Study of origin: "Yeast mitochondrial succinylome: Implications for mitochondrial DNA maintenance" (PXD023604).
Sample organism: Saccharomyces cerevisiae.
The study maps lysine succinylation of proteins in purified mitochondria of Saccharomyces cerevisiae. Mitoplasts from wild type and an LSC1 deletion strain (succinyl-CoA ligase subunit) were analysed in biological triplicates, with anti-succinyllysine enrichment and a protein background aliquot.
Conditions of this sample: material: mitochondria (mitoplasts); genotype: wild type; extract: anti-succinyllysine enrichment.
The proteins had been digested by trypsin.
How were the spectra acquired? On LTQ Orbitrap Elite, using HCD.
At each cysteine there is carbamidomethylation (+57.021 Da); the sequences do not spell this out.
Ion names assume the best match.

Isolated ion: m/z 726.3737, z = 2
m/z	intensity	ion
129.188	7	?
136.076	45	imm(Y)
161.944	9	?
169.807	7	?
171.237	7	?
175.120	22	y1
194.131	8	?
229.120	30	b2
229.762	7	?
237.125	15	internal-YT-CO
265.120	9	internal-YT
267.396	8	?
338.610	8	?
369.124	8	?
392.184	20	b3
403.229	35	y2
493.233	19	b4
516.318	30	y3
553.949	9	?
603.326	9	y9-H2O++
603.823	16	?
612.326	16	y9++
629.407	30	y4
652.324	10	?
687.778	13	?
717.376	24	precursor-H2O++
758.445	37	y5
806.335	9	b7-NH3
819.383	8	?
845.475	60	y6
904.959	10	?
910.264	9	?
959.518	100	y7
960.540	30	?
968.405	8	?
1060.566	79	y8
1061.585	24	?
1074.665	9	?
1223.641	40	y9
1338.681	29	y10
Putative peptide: LDYTNSEIIK(succ)R, strong, 90%
Modified residues: succinylation on K10
Calculated mass: 1450.7304 Da
Bond coverage: 10 of 10
Source protein: Acetolactate synthase small subunit, mitochondrial (ILV6, P25605)
Location: 149-159
Species: Saccharomyces cerevisiae
Neutral mass: 1450.733 Da
Peptide ends: one end was not made by the enzyme
Residues whose order the peaks leave open: none